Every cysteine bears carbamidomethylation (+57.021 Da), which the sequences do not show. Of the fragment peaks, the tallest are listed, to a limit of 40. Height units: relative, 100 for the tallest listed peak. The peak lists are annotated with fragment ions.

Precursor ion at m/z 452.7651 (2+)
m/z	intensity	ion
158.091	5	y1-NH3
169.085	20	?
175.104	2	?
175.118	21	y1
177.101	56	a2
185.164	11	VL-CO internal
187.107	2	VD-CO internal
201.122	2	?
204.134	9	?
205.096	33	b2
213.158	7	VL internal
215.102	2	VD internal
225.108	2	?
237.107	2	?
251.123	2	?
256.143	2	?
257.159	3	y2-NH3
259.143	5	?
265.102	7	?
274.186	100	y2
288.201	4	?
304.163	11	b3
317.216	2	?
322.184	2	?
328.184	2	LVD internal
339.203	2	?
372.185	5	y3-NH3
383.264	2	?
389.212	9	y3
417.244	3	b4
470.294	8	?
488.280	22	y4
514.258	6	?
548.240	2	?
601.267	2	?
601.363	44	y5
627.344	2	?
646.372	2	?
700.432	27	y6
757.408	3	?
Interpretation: GFVLVDVR, probability 99%
Chemical formula: C42H69N11O11 | Theoretical neutral mass: 903.5178 Da | Error: -2.4 ppm | Explained intensity: 81% | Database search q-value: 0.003 | Neutral mass: 903.516 Da | Order not shown by the fragments: G1-F2

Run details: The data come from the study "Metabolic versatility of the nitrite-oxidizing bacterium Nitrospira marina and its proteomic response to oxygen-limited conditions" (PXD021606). The sample originates from Nitrospira marina Nb-295. Sample conditions: strain: Nb-295; material: cells. enzyme=trypsin. The peptides were measured on Q Exactive.